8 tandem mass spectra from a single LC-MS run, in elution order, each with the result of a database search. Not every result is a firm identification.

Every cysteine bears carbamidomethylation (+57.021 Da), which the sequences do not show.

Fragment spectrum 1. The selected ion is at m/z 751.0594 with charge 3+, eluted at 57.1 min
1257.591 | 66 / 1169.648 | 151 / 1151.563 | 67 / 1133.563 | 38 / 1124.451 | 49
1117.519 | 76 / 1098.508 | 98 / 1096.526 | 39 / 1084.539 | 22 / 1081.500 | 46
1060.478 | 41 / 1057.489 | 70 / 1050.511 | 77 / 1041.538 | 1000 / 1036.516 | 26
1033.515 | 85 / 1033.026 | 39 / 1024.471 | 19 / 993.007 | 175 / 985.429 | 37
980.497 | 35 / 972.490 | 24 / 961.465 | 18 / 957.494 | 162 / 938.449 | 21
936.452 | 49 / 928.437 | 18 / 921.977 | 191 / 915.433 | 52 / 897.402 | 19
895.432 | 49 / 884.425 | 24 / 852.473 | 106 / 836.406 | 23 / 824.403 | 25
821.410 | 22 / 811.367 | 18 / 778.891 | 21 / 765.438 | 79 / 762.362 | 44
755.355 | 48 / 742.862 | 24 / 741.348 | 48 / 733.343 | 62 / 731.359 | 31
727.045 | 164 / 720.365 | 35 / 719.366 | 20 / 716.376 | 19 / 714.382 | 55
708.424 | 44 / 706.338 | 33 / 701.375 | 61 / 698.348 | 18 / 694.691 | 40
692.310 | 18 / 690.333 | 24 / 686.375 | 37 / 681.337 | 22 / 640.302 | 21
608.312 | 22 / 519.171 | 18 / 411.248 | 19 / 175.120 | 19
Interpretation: HISVHAAKPLVLSSSDDM[Oxidation]TVK, probability 0.30 or something unlisted, probability 0.70
Interpreted peaks:
mz,ion
716.376,b7
957.494,y18++
985.429,y9
1098.508,y10
1133.563,y11-CH4SO

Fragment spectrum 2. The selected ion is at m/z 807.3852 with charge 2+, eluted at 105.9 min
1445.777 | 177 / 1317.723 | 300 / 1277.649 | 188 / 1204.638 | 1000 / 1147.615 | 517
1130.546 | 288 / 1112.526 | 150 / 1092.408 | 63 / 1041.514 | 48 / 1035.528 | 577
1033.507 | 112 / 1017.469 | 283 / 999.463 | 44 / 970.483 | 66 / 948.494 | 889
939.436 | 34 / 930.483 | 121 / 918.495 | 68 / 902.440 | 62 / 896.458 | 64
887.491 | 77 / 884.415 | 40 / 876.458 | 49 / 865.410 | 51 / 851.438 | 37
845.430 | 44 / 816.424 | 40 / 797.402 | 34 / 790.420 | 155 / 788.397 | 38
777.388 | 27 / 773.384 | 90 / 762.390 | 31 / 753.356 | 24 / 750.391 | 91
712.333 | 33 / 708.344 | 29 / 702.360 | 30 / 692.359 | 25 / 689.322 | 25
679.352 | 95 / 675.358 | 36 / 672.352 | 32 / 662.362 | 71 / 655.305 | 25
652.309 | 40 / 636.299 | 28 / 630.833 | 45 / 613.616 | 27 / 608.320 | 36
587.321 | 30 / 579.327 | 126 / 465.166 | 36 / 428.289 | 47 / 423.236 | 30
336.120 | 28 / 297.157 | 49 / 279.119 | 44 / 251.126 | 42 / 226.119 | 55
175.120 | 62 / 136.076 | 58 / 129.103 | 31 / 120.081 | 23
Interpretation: unknown

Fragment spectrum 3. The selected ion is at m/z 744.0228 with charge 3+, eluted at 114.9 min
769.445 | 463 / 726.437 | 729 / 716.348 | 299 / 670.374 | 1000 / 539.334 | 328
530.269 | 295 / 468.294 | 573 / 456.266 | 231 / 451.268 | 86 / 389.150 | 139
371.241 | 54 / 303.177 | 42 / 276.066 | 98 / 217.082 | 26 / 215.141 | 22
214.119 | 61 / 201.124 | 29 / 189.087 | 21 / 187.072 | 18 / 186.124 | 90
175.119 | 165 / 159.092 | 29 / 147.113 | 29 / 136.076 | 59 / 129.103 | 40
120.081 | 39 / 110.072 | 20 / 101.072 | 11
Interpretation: NVFSEGAPEEASDQVMAPPVR, probability 0.90
PTMs: none | Elemental formula: C95H148N26O34S | Theoretical neutral mass: 2229.0372 Da | Protein: Immune mapped protein 2 N-terminal domain-containing protein (BN1205_057070, B9PWR9) | Taxon: Toxoplasma gondii
Interpreted peaks:
mz,ion
101.072,immonium Q
120.081,immonium F
175.119,y1
186.124,y3++
187.072,int(EG)
189.087,int(SE-CO)
214.119,b2
217.082,int(SE)
371.241,y3
451.268,y4-NH3
468.294,y4
539.334,y5
670.374,y6
769.445,y7

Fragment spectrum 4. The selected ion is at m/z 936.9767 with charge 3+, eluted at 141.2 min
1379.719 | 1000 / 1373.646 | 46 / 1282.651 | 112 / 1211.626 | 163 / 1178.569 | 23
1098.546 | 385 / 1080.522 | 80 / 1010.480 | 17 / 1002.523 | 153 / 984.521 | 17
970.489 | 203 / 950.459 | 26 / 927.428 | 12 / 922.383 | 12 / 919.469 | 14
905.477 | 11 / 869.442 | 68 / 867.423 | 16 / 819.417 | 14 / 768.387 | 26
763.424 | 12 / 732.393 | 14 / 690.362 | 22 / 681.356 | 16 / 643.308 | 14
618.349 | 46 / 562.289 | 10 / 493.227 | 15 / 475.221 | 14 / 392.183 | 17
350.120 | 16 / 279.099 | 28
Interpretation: unidentified

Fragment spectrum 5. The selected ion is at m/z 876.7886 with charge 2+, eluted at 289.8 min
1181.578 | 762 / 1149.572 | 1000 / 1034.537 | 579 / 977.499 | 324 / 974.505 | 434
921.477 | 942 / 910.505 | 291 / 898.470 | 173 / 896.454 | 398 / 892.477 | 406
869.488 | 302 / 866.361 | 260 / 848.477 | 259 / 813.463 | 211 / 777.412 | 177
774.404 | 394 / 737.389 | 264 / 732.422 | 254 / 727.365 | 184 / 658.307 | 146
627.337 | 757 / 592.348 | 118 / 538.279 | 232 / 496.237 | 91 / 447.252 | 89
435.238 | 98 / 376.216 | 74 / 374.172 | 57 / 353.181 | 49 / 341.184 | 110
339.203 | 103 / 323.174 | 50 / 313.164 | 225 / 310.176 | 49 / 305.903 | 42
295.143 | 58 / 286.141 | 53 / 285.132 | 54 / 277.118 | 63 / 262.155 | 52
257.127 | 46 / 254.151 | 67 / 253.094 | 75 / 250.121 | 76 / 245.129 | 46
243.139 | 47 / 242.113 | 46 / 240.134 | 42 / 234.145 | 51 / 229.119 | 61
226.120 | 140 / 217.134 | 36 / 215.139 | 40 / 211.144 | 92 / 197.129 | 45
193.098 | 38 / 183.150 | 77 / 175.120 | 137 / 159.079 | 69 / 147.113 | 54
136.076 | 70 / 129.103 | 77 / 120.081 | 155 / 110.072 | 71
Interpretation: unknown

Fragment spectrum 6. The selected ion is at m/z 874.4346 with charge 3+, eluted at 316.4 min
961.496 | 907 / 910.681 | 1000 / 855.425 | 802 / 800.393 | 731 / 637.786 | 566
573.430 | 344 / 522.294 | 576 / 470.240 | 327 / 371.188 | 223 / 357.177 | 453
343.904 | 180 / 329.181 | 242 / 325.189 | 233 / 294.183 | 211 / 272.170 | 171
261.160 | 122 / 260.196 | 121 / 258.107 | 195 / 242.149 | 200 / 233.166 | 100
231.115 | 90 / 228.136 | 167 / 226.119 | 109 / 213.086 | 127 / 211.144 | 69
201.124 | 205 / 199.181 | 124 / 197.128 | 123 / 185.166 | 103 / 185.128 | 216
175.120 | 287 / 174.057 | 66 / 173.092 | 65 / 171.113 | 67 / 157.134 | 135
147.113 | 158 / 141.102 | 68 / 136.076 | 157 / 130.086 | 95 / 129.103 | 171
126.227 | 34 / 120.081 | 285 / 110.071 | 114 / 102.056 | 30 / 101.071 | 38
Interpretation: no confident match

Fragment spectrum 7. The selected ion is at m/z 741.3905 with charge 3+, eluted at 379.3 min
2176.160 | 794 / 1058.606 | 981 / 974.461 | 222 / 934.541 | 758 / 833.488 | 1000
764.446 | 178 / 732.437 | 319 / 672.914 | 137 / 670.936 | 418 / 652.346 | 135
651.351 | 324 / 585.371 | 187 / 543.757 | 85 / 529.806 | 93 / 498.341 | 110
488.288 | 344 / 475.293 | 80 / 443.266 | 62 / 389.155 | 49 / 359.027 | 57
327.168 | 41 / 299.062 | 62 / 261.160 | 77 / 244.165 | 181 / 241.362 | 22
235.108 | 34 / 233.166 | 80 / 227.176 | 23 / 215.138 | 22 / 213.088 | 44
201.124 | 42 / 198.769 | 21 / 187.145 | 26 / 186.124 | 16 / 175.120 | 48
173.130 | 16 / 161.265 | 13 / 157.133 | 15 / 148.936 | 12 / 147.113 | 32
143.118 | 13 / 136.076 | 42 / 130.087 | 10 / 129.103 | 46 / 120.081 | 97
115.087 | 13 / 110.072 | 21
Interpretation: IFSFRPGTFLLEYYNLNK, probability 0.45 or something unlisted, probability 0.55
Interpreted peaks:
mz,ion
120.081,immonium F
129.103,y1-H2O
130.087,y1-NH3
136.076,immonium Y
147.113,y1
233.166,a2
261.160,b2
488.288,y4
651.351,b5

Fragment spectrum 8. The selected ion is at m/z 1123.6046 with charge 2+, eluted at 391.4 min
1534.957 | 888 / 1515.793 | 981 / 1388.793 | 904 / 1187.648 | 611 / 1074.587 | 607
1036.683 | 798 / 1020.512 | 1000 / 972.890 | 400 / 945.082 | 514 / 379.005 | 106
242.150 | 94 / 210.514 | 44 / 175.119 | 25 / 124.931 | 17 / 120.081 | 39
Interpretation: IQFNDLQSLLCATLQNVLR, probability 0.60 or something unlisted, probability 0.40
Interpreted peaks:
mz,ion
120.081,immonium F
175.119,y1
242.150,b2
1074.587,y9
1187.648,y10

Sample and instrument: The study's record names Homo sapiens and Toxoplasma gondii RH. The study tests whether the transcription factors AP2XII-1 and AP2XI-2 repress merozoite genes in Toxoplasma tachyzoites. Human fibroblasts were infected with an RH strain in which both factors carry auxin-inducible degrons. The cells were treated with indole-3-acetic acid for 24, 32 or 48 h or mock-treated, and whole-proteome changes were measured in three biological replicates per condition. Infected human fibroblasts were lysed in cell lysis buffer. Proteins were stacked on a NuPAGE gel and digested in-gel with trypsin. NanoLC-MS/MS used a 200 cm µPAC column, a 360-min gradient and a Q Exactive HF. Recorded for this sample: strain: RH AP2XII-1 mAID / AP2XI-2 mAID; material: infected human foreskin fibroblast cells; genotype: AP2XII-1 and AP2XI-2 conditional double knockdown (auxin-inducible degron); treatment: indole-3-acetic acid (AP2 depletion); time: 48 h; medium: DMEM with 10% fetal bovine serum. Cleaved with trypsin. The mass spectrometer used for acquisition was Q Exactive HF.